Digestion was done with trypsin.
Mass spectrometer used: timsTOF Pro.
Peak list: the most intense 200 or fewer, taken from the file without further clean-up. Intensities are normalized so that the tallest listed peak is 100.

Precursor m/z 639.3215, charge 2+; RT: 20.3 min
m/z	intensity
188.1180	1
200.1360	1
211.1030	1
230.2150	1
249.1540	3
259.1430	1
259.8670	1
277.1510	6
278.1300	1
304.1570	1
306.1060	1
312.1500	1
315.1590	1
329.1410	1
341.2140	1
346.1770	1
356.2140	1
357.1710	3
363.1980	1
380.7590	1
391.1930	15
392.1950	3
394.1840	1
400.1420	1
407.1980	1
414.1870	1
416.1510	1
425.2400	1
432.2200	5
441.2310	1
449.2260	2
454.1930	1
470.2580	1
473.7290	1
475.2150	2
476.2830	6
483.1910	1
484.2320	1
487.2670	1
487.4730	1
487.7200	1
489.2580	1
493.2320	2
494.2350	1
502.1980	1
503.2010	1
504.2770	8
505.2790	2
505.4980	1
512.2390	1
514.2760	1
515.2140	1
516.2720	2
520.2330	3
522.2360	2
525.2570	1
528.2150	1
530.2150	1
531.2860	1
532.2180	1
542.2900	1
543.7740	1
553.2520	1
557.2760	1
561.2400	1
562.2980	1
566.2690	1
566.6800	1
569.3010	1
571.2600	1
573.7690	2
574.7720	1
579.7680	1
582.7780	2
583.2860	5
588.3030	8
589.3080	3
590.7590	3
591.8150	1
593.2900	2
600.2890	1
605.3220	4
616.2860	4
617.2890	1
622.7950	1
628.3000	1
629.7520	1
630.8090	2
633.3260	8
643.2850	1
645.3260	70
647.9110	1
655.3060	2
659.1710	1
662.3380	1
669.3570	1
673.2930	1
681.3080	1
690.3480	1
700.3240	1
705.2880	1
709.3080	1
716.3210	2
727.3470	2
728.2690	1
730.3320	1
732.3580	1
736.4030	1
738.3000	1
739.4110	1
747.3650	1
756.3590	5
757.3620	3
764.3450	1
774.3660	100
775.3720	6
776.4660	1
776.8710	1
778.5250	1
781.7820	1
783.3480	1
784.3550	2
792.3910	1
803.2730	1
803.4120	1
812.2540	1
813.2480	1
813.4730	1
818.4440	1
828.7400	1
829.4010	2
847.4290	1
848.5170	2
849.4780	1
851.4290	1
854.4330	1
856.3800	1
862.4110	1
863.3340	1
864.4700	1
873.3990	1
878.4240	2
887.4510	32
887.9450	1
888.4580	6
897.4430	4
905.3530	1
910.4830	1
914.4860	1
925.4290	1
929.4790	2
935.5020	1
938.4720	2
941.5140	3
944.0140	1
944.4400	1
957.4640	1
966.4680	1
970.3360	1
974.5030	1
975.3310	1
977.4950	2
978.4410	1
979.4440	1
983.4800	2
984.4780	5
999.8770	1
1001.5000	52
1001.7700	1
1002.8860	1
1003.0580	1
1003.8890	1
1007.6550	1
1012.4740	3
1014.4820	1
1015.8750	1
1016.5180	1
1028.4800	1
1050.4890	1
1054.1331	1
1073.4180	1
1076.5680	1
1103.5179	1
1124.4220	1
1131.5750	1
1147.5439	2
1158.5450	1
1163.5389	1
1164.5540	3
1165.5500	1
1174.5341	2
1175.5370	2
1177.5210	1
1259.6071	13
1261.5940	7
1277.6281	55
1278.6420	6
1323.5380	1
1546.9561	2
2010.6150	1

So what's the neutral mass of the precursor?
Result 1276.628 Da; calc: (m/z − 1.00728) × 2.

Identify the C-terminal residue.
That is arginine (R).

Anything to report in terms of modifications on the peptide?
Negative.

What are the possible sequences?
LYNLEGGVQER
Confidence: high, 99%

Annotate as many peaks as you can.
m/z 774.3660: y7
m/z 645.3260: y6
m/z 1001.5000: y9
m/z 887.4510: y8
m/z 391.1930: b3
m/z 504.2770: b4
m/z 588.3030: y5
m/z 633.3260: b5
m/z 888.4580: y8 iso1
m/z 277.1510: b2
m/z 476.2830: a4
m/z 775.3720: y7 iso1
m/z 756.3590: y7-H2O
m/z 984.4780: y9-NH3
m/z 432.2200: y3
m/z 616.2860: b5-NH3
m/z 605.3220: a5
m/z 392.1950: b3 iso1
m/z 589.3080: y5 iso1
m/z 1164.5540: y10
m/z 520.2330: int(YNLE)
m/z 249.1540: a2
m/z 357.1710: int(NLE)
m/z 757.3620: y7-H2O iso1
m/z 630.8090: precursor-NH3++
m/z 505.2790: b4 iso1
m/z 829.4010: b8-NH3
m/z 983.4800: y9-H2O
m/z 573.7690: y10-H2O++
m/z 1147.5439: y10-NH3
m/z 582.7780: y10++
m/z 617.2890: b5-NH3 iso1
m/z 1103.5179: b10
m/z 628.3000: y6-NH3
m/z 531.2860: y4
m/z 957.4640: b9-NH3
m/z 304.1570: y2
m/z 363.1980: a3
m/z 747.3650: b7
m/z 730.3320: b7-NH3
m/z 259.1430: b2-H2O
m/z 974.5030: b9
m/z 690.3480: b6
m/z 1165.5500: y10 iso1

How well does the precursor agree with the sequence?
Calculated m/z 639.3279 implies an error of -9.9 ppm.

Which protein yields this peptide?
C-1-tetrahydrofolate synthase, cytoplasmic (PDIGIT_LOCUS15398, A0A9W4UXH0), residues 898 to 908.

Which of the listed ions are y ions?
y2, y3, y4, y5, y6, y7, y8, y9 and y10.

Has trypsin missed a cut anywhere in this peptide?
No.